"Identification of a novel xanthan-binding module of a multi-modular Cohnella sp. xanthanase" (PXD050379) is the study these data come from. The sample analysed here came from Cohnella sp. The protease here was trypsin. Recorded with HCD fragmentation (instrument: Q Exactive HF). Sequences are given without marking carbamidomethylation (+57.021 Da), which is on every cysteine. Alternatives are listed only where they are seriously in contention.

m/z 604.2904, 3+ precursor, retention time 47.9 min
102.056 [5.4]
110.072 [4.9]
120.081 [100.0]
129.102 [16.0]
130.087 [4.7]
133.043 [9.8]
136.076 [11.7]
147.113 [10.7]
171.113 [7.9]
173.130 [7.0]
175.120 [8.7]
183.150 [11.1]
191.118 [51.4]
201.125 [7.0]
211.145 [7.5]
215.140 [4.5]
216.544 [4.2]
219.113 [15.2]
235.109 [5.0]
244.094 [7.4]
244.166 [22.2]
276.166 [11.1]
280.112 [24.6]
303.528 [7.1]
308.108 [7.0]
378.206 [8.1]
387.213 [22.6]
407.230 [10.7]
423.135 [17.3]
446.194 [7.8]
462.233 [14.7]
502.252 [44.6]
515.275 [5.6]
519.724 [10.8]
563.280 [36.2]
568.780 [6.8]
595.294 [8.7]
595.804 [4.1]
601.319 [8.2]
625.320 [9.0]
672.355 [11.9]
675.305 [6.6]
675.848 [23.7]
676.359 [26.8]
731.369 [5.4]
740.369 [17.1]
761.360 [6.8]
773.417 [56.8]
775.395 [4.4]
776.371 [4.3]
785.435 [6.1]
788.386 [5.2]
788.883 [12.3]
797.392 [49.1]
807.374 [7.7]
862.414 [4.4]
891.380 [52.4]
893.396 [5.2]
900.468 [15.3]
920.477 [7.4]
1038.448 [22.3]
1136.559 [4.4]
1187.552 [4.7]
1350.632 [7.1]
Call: RPGGFCTDFPLTGETR (confidence 0.99)
Formula: C78H119N23O25S | Monoisotopic mass: 1809.8468 Da | Error: +1.4 ppm | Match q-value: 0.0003 | Source protein: M3 family oligoendopeptidase (KB449_04610, A0ABT6TD37) | Protein positions: 354-369 | Precursor neutral mass: 1809.849 Da | Order not shown by the fragments: R1-F5, T7-D8, G13-E14
Peak labels:
  175.120 y1
  276.166 y2
  462.233 y4
  563.280 y5
  676.359 y6
  773.417 y7
  387.213 y7++
  920.477 y8
  1136.559 y10
  568.780 y10++
  515.275 b5
  675.305 b6
  891.380 b8
  446.194 b8++
  1038.448 b9
  519.724 b9++
  378.206 y7-H2O++
  183.150 internal-PL-CO
  211.145 internal-PL
  215.140 internal-LT
  280.112 internal-FC-CO
  308.108 internal-FC
  102.056 imm(E)
  120.081 imm(F)
  133.043 imm(C(cam))